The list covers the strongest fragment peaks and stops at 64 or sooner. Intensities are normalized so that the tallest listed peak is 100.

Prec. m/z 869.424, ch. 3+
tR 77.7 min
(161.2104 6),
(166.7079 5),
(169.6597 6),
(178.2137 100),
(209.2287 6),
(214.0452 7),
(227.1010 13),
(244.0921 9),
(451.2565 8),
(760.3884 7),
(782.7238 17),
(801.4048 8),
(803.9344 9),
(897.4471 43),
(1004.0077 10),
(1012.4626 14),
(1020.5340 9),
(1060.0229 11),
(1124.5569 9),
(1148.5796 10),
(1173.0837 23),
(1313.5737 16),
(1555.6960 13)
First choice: SSSPELVTHLK(gg)WDDPYYDIAR, probable, 90%
Mods: a diglycine remnant of ubiquitin on K11; Calculated monoisotopic mass: 2605.2449 Da; Backbone bonds with an ion: 8 of 20; Precursor neutral mass: 2605.250 Da
Ions assigned:
227.10,internal-PE
244.09,b3-18
801.40,b8
897.45,y7
1012.46,y8
1060.02,y16(2+)
1124.56,y17(2+)
1173.08,y18(2+)
1313.57,y10
1555.70,y11

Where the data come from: The sample was taken from Homo sapiens. Conditions of this sample: strain: HEK293T; material: cells; genotype: mysterin RING finger mutant (H4014N) overexpression; extract: K-ε-GG ubiquitin remnant peptide enrichment. Peptides were produced with trypsin as the protease. Instrument = Orbitrap Fusion Lumos; fragmentation = HCD.